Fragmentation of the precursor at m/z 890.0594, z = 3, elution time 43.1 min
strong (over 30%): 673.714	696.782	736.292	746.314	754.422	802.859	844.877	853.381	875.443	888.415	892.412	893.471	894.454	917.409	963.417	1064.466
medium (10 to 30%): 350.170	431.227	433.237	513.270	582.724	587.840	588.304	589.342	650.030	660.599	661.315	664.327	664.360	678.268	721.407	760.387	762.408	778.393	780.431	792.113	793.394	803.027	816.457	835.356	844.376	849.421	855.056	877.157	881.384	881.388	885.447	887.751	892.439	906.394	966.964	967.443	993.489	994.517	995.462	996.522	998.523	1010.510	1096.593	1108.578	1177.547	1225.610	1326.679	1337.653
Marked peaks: 736.292 (y6), 835.356 (y7), 906.394 (y8), 963.417 (y9), 1064.466 (y10), 1177.547 (y11), 582.724 (b11++), 696.782 (b13++), 746.314 (b14++), 802.859 (b15++), 853.381 (b16++), 917.409 (b18++), 995.462 (b20++), 844.376 (b16-H2O++), 844.877 (b16-NH3++)
Possible sequences:
- AEHHTEGC[+57.0215]NAGIDVITGAVGDMEER 0.90
Mods: carbamidomethylation on C8
Intensity explained: 38%
Bonds covered: 9 of 24
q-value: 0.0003
Protein match: T-complex protein 1 subunit beta (CCT2, Q940P8)
Position in protein: 462-486
Neutral mass: 2667.156 Da

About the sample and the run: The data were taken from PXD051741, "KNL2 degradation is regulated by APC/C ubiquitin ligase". Sample species: Arabidopsis thaliana. The sample: extract: IgG bead affinity purification, in-gel tryptic digest. Digestion protease: trypsin. Acquisition was done on maXis.